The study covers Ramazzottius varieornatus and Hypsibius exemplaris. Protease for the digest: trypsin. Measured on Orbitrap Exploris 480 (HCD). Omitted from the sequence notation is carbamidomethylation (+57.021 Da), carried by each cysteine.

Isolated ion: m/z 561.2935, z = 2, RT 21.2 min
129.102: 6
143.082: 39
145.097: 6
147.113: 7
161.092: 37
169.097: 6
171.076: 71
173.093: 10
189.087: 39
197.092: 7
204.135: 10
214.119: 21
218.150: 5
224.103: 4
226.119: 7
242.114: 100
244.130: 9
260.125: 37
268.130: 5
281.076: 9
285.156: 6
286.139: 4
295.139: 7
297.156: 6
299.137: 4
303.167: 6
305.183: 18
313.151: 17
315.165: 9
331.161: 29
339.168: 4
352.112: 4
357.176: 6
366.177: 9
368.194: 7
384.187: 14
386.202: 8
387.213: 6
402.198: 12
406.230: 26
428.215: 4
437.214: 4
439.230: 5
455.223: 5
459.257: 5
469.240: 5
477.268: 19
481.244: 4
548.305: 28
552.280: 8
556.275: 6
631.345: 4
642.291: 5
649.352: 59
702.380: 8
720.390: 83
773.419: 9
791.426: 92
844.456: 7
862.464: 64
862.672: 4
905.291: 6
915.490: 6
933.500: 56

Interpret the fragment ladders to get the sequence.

The precursor ion (m/z 561.2935, charge 2+) has a neutral mass of 1120.572 Da.

From a start of water plus a proton (19.018), the y ions read from the C-terminal end:
y1 147.113: +128.095 = K
y2 204.135: +57.022 = G
y3 305.183: +101.048 = T
y4 406.230: +101.047 = T
y5 477.268: +71.038 = A
y6 548.305: +71.037 = A
y7 649.352: +101.047 = T
y8 720.390: +71.038 = A
y9 791.426: +71.036 = A
y10 862.464: +71.038 = A
y11 933.500: +71.036 = A
Delta mass, final y ion to intact peptide (MH+): 188.08 = possibly G + M, or S + T

The b series goes from the N-terminus, and its starting value is a proton (1.007):
b2 189.087: +188.080 = possibly G + M, or S + T
b3 260.125: +71.038 = A
b4 331.161: +71.036 = A
b5 402.198: +71.037 = A

Result: {188.080}AAAATAATTGK, incomplete where a mass is shown.

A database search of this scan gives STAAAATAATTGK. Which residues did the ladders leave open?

The gap of 188.080 is ST, calculated 188.080.
Peptide mass: 1120.572 Da (calculated).

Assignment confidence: 99%
Peak annotations: 147.113: y1 +K, 204.135: y2 +G, 305.183: y3 +T, 406.230: y4 +T, 477.268: y5 +A, 548.305: y6 +A, 649.352: y7 +T, 720.390: y8 +A, 791.426: y9 +A, 862.464: y10 +A, 933.500: y11 +A, 189.087: b2 +ST, 260.125: b3 +A, 331.161: b4 +A, 402.198: b5 +A, 129.102: y1-H2O, 459.257: y5-H2O, 631.345: y7-H2O, 702.380: y8-H2O, 773.419: y9-H2O, 387.213: y9-H2O 2+, 844.456: y10-H2O, 915.490: y11-H2O, 171.076: b2-H2O, 242.114: b3-H2O, 313.151: b4-H2O, 384.187: b5-H2O, 455.223: b6-H2O, 556.275: b7-H2O, 161.092: a2, 303.167: a4, 143.082: internal AA, 145.097: internal TA-CO, 173.093: internal TA, 214.119: internal AAA, 226.119: internal TAA-H2O, 244.130: internal TAA, 285.156: internal AAAA, 315.165: internal TAAA